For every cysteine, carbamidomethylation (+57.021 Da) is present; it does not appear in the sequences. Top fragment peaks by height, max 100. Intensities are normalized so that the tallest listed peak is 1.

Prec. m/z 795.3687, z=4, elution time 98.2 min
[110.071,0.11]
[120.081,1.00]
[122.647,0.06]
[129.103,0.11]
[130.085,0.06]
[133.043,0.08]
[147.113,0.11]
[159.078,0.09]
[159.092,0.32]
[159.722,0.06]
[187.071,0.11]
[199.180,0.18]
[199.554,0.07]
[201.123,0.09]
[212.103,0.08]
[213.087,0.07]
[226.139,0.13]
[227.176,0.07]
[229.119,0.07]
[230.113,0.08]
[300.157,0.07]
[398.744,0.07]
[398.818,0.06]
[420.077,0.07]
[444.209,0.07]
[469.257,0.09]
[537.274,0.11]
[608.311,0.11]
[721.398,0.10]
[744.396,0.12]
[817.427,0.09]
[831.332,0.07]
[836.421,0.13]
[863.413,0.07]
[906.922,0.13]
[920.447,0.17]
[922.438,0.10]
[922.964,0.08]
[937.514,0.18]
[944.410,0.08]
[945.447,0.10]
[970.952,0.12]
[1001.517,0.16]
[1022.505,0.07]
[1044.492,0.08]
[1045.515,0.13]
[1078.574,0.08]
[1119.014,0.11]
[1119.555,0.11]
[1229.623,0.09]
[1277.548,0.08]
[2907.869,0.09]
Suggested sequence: GECQAEGVLFFQGDREWFWDLATGTMK
Assignment confidence: probable
Runners-up: none close
Modified residues: only the fixed ones | Chemical formula: C143H204N36O43S2 | Monoisotopic mass: 3177.4324 Da | Precursor mass error: +4.2 ppm | Bond coverage: 12 of 26 | Residues whose order the peaks leave open: G1-E2, C3-V8, G13-F18, T23-M26
What each peak is: 120.081 [imm. F]; 159.092 [imm. W]; 906.922 [y15++]; 836.421 [y8]; 970.952 [y16++]; 608.311 [y6]; 187.071 [b2]; 537.274 [y5]; 129.103 [y1-H2O]; 147.113 [y1]; 721.398 [y7]; 201.123 [int DL-CO]; 159.078 [a2]; 133.043 [imm. C(cam)]; 1044.492 [y17++]; 944.410 [b9]; 1277.548 [b21-NH3++]; 230.113 [int ATG]; 212.103 [int ATG-H2O]; 831.332 [b8]; 1022.505 [y9]; 229.119 [int DL]; 300.157 [int DLA]; 130.085 [y1-NH3]

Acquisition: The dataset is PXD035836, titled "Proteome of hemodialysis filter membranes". The sample under study is from Homo sapiens. Sample conditions: material: hemodialysis membrane eluate; clinical group: end stage renal disease; treatment: hemodialysis; extract: chaotropic buffer elution; time: day 9; method: Orbitrap Exploris 480 with FAIMS. Enzyme used for proteolysis: trypsin. Ions fragmented via HCD.